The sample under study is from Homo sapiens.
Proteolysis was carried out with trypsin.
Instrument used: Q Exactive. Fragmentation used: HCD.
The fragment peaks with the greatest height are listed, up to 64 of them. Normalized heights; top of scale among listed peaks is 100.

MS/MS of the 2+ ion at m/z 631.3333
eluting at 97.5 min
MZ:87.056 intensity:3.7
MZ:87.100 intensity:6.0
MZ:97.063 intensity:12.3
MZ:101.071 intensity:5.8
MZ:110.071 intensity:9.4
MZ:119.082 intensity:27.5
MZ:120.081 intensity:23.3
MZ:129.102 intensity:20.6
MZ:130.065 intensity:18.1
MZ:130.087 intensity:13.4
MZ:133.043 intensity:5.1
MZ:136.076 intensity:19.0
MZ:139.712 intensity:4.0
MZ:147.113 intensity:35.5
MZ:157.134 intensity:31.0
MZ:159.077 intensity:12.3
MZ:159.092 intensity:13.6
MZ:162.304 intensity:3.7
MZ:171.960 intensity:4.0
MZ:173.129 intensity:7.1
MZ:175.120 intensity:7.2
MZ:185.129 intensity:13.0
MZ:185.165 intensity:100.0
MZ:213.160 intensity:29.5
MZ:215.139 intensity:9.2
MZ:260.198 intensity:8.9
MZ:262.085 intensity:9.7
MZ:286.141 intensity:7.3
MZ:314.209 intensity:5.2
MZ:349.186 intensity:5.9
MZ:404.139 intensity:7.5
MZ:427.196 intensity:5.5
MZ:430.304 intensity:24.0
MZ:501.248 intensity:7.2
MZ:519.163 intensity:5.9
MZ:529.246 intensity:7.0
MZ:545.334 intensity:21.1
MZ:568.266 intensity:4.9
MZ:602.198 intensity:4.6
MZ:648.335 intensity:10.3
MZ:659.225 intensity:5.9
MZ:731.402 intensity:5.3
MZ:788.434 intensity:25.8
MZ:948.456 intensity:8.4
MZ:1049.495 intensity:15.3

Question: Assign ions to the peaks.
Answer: 147.113 [y1 +K]; 260.198 [y2 +I]; 430.304 [y4 +GL]; 545.334 [y5 +D]; 731.402 [y6 +W]; 788.434 [y7 +G]; 948.456 [y8 +C[Carbamidomethyl]]; 1049.495 [y9 +T]; 213.160 [b2 +VI]; 314.209 [b3 +T]; 129.102 [y1-18]; 130.087 [y1-17]; 185.165 [a2]; 215.139 [internal IT]; 262.085 [internal TC[Carbamidomethyl]]; 286.141 [internal DGL]; 404.139 [internal C[Carbamidomethyl]GW]; 133.043 [immonium C(cam)]; 159.092 [immonium W]

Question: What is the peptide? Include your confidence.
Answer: VITC[Carbamidomethyl]GWDGLIK (probable, 90%)